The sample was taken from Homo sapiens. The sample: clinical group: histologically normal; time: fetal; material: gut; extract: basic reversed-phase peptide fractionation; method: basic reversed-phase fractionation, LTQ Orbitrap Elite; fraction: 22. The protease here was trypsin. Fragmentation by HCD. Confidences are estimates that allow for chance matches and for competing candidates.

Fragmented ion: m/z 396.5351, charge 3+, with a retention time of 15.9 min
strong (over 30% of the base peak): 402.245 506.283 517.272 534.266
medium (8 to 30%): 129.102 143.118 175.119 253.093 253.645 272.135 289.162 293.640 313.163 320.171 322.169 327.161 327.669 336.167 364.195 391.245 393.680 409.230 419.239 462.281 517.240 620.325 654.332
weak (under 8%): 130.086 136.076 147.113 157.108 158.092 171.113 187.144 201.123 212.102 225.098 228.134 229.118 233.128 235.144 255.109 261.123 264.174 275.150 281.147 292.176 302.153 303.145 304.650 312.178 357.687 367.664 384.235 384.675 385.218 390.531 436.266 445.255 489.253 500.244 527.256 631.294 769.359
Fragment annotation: 175.12 is y1 +R, 289.16 is y2 +N, 402.25 is y3 +L, 517.27 is y4 +D, 654.33 is y5 +H, 327.67 is y5(2+), 769.36 is y6 +D, 320.17 is b2 +RY, 419.24 is b3 +V, 534.27 is b4 +D, 336.17 is b5(2+) +H, 393.68 is b6(2+) +D, 157.11 is y1-H2O, 158.09 is y1-NH3, 272.14 is y2-NH3, 384.24 is y3-H2O, 385.22 is y3-NH3, 500.24 is y4-NH3, 303.15 is b2-NH3, 517.24 is b4-NH3, 327.16 is b5-H2O(2+), 384.68 is b6-H2O(2+), 292.18 is a2, 391.25 is a3, 390.53 is precursor-H2O(3+), 201.12 is internal DL-CO, 225.10 is internal DH-CO, 228.13 is internal LN, 229.12 is internal DL, 253.09 is internal DH, 136.08 is imm. Y
Call: RYVDHDLNR - firm
PTMs: none
Formula: C50H78N18O16
Calculated mass: 1186.5843 Da
Mass error: -0.7 ppm
Bond coverage: 7 of 8
Protein match: N-acyl-aromatic-L-amino acid amidohydrolase (carboxylate-forming) (ACY3, Q96HD9)
Location: 63-71
Taxon: Homo sapiens
Neutral mass: 1186.583 Da
Residues the ladder does not order: R1-Y2